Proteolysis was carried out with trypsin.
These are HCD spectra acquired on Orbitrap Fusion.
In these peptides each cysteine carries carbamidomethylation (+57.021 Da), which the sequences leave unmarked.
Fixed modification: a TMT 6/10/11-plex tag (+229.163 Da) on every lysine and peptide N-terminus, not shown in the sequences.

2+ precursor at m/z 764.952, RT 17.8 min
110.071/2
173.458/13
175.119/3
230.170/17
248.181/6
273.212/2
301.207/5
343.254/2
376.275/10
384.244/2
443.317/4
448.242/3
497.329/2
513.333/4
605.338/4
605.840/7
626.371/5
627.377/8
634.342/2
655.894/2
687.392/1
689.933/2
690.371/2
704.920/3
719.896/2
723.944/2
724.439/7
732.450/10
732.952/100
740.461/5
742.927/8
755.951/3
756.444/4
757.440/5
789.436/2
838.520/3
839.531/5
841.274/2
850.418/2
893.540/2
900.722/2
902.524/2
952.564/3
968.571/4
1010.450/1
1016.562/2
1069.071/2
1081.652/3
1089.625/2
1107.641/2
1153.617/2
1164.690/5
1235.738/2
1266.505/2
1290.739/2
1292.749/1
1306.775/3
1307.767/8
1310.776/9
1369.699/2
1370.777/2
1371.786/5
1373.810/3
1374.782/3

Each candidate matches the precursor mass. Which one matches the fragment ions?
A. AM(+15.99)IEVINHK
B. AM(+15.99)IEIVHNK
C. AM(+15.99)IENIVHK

A
b and y ions that find a matching peak: 14 for A, 10 for B and 10 for C.

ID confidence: confident
What each peak is: 732.952 [precursor-CH4SO++]; 230.170 [whole tag]; 376.275 [y1]; 627.377 [y3]; 605.840 [y8-H2O++]; 626.371 [b4-CH4SO]; 301.207 [b1]; 740.461 [y4]; 1164.690 [y8-CH4SO]; 839.531 [y5]; 968.571 [y6]; 513.333 [y2]; 952.564 [b7-CH4SO]; 838.520 [b6-CH4SO]; 1081.652 [y7]; 755.951 [precursor-H2O++]; 448.242 [b2]; 690.371 [b4]; 110.071 [Imm-H]; 273.212 [a1]; 789.436 [b5]; 497.329 [b3-CH4SO]; 1153.617 [b8]; 1016.562 [b7]; 384.244 [b2-CH4SO]; 1089.625 [b8-CH4SO]; 902.524 [b6]